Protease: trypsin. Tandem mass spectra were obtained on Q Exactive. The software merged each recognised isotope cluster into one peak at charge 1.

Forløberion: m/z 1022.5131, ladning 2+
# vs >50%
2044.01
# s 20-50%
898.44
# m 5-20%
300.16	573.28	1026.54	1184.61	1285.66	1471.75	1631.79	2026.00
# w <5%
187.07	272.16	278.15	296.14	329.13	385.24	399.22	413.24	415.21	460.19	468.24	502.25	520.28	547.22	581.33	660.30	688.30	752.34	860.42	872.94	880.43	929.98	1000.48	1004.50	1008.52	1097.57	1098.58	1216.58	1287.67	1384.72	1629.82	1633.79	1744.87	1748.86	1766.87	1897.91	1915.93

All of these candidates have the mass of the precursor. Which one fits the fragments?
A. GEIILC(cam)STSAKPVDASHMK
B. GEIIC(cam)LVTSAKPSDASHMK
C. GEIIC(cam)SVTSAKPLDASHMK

C. Compare the matched b and y ions: 15 for A, 16 for B and 21 for C.

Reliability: very high
Explained peaks: [(2044.01, "p"), (898.44, "y8"), (300.16, "b3"), (1631.79, "y15"), (1285.66, "y12"), (1471.75, "b14"), (1184.61, "y11"), (1026.54, "y9"), (1384.72, "y13"), (1766.87, "b17"), (413.24, "b4"), (872.94, "y16 2+"), (415.21, "y3"), (1897.91, "b18"), (187.07, "b2"), (272.16, "a3"), (502.25, "y4"), (385.24, "a4"), (880.43, "y8-H2O"), (1629.82, "b16"), (660.30, "b6"), (860.42, "b8"), (278.15, "y2"), (688.30, "y6"), (296.14, "int(ASH)"), (1748.86, "b17-H2O"), (1744.87, "y16"), (1000.48, "b10-H2O"), (1008.52, "y9-H2O")]